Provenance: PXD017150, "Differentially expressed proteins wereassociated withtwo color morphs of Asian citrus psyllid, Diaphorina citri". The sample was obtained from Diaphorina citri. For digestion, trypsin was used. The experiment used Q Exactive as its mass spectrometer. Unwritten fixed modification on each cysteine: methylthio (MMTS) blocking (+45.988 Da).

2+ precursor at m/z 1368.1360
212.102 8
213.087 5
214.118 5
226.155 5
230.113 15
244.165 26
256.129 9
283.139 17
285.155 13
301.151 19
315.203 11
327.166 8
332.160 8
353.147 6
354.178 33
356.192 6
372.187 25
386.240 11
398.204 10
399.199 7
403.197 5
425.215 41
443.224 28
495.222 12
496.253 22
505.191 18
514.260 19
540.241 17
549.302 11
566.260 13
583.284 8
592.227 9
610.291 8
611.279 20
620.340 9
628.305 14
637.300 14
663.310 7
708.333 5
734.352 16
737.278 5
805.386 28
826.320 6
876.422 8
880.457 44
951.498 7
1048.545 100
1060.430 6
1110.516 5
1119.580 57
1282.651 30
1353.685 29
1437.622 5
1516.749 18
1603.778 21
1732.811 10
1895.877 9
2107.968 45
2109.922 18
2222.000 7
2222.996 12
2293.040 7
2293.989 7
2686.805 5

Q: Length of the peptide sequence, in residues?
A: The peptide has 27 residues.

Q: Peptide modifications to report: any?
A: No, none.

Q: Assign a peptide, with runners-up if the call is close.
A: SAAAAAANPDYESYAYAPAPYAYAAPK, 0.99

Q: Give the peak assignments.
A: 212.102 = b3-H2O, 213.087 = internal PD, 214.118 = internal AAA, 226.155 = y2-H2O, 230.113 = b3, 244.165 = y2, 283.139 = b4-H2O, 285.155 = internal AAAA, 301.151 = b4, 315.203 = y3, 332.160 = internal YAP, 354.178 = b5-H2O, 372.187 = b5, 386.240 = y4, 403.197 = internal AYAP, 425.215 = b6-H2O, 443.224 = b6, 495.222 = internal PYAY, 496.253 = b7-H2O, 505.191 = internal PDYE, 514.260 = b7, 549.302 = y5, 566.260 = internal PYAYA, 592.227 = internal PDYES, 610.291 = b8-H2O, 611.279 = b8-NH3, 620.340 = y6, 628.305 = b8, 637.300 = internal PYAYAA, 663.310 = internal PAPYAY, 708.333 = b9-NH3, 880.457 = y8, 951.498 = y9, 1048.545 = y10, 1119.580 = y11, 1282.651 = y12, 1353.685 = y13, 1516.749 = y14, 1603.778 = y15, 1732.811 = y16, 1895.877 = y17, 2107.968 = y19, 2222.000 = y20, 2222.996 = y20 iso1, 2293.040 = y21

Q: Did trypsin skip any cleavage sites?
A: Missed sites: 0.

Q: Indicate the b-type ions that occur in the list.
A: b3, b4, b5, b6, b7 and b8.

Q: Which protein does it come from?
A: Adhesive plaque matrix protein-like (LOC103514031, A0A1S4EHC4), residues 460 to 486 (other genes whose proteins hold it: 1).